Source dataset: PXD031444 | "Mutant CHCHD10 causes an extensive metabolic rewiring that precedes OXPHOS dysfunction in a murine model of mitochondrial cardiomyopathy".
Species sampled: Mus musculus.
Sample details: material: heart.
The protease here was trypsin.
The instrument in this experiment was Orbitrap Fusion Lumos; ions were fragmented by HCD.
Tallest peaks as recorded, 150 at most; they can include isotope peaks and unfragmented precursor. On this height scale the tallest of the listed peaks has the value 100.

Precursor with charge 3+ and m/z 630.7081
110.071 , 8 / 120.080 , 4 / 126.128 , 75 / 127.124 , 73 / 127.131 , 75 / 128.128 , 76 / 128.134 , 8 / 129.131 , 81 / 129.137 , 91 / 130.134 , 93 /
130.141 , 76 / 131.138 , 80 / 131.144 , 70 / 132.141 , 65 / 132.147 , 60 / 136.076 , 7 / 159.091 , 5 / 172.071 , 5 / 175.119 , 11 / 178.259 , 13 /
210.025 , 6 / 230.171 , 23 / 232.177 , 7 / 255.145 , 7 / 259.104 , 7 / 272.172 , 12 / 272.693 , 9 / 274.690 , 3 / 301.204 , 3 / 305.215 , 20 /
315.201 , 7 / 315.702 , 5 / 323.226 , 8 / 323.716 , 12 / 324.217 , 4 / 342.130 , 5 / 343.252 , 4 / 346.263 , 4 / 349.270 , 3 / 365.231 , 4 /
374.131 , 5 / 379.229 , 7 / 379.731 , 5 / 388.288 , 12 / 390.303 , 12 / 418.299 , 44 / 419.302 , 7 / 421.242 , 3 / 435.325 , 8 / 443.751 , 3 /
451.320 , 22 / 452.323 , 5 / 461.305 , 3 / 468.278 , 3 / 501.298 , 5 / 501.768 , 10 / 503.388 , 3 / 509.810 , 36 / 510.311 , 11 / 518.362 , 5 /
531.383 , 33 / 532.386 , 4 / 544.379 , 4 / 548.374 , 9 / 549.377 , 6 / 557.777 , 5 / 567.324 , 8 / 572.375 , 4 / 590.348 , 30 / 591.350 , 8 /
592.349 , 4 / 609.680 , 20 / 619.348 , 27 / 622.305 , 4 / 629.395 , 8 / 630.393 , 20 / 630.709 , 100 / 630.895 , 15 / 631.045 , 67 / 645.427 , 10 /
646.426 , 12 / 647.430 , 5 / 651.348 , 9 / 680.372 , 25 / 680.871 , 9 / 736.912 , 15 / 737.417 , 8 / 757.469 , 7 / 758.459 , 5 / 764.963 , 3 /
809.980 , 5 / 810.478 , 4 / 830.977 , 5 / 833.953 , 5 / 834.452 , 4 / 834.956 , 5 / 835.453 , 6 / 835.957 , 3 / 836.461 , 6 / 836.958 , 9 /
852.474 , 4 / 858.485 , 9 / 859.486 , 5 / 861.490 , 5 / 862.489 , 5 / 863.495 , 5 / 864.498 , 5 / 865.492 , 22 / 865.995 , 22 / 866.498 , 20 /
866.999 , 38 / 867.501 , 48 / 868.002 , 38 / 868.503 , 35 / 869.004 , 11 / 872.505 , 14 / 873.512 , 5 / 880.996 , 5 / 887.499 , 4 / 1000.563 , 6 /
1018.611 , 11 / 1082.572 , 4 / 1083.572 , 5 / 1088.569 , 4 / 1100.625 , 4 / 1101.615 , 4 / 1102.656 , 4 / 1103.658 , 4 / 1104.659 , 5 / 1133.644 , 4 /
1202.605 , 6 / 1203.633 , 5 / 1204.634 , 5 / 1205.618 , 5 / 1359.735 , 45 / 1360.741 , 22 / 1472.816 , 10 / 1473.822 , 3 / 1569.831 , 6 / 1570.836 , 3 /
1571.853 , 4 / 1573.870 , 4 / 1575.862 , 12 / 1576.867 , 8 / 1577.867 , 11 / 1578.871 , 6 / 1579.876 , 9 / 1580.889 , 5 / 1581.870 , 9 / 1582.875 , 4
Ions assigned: 175.119 = y(1) +R | 272.172 = y(2) +P | 1018.611 = y(5) +QWK(tmtpro) | 509.810 = y(5)++ | 1133.644 = y(6) +D | 567.324 = y(6)++ | 1359.735 = y(8) +PE | 680.372 = y(8)++ | 1472.816 = y(9) +L | 736.912 = y(9)++ | 418.299 = b(1) +(tmtpro)-L | 531.383 = b(2) +L | 872.505 = b(5) +PED | 1000.563 = b(6) +Q | 809.980 = b(8)++ +WK(tmtpro) | 255.145 = y(2)-NH3 | 501.298 = y(5)-NH3++ | 390.303 = a(1) | 503.388 = a(2) | 630.709 = prec+++ | 342.130 = int(PED) | 1088.569 = int(PEDQWK(tmtpro)) | 159.091 = immonium W | 305.215 = tag ion | 126.128 = reporter | 127.124 = reporter | 127.131 = reporter | 128.128 = reporter | 128.134 = reporter | 129.131 = reporter | 129.137 = reporter | 130.134 = reporter | 130.141 = reporter | 131.138 = reporter | 131.144 = reporter | 132.141 = reporter | 132.147 = reporter | 419.302 = b(1) isotope | 510.311 = y(5)++ isotope | 532.386 = b(2) isotope | 631.045 = prec+++ isotope | 680.871 = y(8)++ isotope | 737.417 = y(9)++ isotope | 810.478 = b(8)++ isotope | 873.512 = b(5) isotope | 1360.741 = y(8) isotope | 1473.822 = y(9) isotope
Likeliest peptide: (tmtpro)-LLPEDQWK(tmtpro)PR
Estimated probability: 0.99
Alternative assignments: none
Mods: a TMTpro tag on the N-terminus and a TMTpro tag on K8
Theoretical neutral mass: 1889.1020 Da
Error: +0.2 ppm
Cleavages seen: 7 of 9